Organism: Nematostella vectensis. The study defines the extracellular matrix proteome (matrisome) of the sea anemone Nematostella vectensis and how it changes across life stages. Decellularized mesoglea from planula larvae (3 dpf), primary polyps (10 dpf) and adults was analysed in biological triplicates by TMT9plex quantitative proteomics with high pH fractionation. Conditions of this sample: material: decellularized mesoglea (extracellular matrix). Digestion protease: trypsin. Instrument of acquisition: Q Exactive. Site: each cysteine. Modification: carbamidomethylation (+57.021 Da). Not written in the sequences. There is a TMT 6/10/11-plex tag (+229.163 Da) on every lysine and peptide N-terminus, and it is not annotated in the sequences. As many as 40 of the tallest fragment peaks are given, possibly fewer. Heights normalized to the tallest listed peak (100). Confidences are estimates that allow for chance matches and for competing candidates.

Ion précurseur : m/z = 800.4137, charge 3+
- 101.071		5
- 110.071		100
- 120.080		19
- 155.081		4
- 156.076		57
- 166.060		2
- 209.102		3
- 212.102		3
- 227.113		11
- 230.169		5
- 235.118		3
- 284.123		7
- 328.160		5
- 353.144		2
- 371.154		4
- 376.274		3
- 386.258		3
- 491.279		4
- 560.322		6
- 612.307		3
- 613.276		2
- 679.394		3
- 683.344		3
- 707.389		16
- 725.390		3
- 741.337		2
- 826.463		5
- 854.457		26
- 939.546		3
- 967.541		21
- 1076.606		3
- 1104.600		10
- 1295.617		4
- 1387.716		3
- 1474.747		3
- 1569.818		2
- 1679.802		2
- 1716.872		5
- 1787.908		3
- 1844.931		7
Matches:
* GVSSFFLHPGESLEAGVQTAH (99%)
Mods: only the fixed ones | Monoisotopic mass: 2398.2120 Da | Bonds covered: 14 of 20 | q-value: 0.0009 | Protein match: Major vault protein (NEMVEDRAFT_v1g238247, A7RH80) | Residues: 316-336 | Observed mass: 2398.219 Da | Cleavage: one end was not made by the enzyme | Residues whose order the peaks leave open: G1-V2, P9-E11, L13-E14, V17-Q18
Marked peaks: imm H 110.07, y1 156.08, b6 854.46, b7 967.54, imm F 120.08, b5 707.39, y2 227.11, b8 1104.60, internal PGE 284.12, b16 1844.93, b4 560.32, y3 328.16, b14 1716.87, imm Q 101.07, tag ion 230.17, a6 826.46, y13 1295.62, internal PG 155.08, internal PGES 371.15, y7 683.34, a8 1076.61, a7 939.55, a5 679.39, internal HP 235.12, y2-H2O 209.10, y6 612.31, b2 386.26, b15 1787.91, b12 1474.75, b11 1387.72, internal PGESLE 613.28, b13-H2O 1569.82